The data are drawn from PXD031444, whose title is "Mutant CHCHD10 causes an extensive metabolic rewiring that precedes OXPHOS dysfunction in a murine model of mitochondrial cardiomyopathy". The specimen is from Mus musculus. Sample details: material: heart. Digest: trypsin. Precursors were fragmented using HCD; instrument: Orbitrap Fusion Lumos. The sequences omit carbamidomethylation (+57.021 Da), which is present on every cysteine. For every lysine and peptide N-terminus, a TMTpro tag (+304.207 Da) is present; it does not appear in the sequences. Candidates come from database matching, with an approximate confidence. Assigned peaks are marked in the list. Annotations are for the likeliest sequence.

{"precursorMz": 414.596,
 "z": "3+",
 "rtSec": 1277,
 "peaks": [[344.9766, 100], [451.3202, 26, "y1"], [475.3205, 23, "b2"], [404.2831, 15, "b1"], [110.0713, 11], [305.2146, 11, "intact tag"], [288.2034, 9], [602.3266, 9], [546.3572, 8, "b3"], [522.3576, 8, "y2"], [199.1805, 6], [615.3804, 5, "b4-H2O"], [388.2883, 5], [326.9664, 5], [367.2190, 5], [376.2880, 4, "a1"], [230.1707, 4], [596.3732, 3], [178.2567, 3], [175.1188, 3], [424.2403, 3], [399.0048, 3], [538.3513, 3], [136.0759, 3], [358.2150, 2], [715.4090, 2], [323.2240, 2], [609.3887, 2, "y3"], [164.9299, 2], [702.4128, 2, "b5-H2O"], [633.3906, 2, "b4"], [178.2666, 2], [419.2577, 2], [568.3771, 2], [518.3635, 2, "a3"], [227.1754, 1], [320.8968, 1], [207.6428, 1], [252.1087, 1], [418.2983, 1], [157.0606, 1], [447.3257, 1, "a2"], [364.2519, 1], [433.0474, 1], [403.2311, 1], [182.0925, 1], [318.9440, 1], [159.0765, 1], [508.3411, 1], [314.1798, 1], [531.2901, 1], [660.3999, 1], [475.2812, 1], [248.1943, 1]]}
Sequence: VAASSAK
P(correct): 99%
Other candidates: none
Theoretical neutral mass: 1240.7636 Da | Intensity explained: 34% | Cleavages seen: 6 of 6 | Protein match: Methylglutaconyl-CoA hydratase, mitochondrial (Auh, Q9JLZ3) | Organism: Mus musculus | Measured neutral mass: 1240.766 Da | Residues the ladder does not order: none